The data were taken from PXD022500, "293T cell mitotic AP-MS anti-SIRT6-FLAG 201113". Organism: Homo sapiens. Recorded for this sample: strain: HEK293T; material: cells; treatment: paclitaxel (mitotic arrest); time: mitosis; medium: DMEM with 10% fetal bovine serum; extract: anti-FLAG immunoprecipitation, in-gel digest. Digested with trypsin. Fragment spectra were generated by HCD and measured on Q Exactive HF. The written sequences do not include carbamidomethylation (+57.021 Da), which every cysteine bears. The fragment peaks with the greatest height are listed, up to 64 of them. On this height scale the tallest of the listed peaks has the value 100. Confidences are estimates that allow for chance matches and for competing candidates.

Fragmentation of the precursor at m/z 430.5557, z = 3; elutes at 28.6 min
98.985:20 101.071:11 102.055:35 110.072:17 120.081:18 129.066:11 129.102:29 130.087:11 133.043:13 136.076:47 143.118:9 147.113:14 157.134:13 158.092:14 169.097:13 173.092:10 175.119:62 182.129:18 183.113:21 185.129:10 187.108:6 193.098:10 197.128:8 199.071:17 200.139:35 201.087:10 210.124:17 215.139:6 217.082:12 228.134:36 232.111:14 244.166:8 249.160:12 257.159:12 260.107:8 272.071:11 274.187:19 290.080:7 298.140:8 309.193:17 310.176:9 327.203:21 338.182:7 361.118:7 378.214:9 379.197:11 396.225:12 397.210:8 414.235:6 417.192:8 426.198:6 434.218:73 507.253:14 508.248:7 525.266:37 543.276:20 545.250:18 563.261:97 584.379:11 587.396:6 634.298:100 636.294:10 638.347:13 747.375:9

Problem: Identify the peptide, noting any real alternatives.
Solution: {"QVVSELAECVR": "99%"}

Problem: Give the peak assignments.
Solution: 101.071 -> a1, 102.055 -> immonium E, 133.043 -> immonium C(cam), 157.134 -> int LA-CO, 158.092 -> y1-NH3, 169.097 -> int VS-H2O, 173.092 -> int AE-CO, 175.119 -> y1, 185.129 -> int LA, 187.108 -> int VS, 199.071 -> int SE-H2O, 200.139 -> a2, 201.087 -> int AE, 210.124 -> b2-H2O, 217.082 -> int SE, 228.134 -> b2, 232.111 -> int CV-CO, 257.159 -> y2-NH3, 260.107 -> int CV, 272.071 -> int EC-H2O, 274.187 -> y2, 290.080 -> int EC, 309.193 -> b3-H2O, 310.176 -> b3-NH3, 327.203 -> b3, 361.118 -> int AEC, 396.225 -> b4-H2O, 397.210 -> b4-NH3, 414.235 -> b4, 417.192 -> y3-NH3, 434.218 -> y3, 525.266 -> b5-H2O, 543.276 -> b5, 545.250 -> y4-H2O, 563.261 -> y4, 634.298 -> y5, 638.347 -> b6-H2O, 747.375 -> y6

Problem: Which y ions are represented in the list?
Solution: y1, y2, y3, y4, y5 and y6.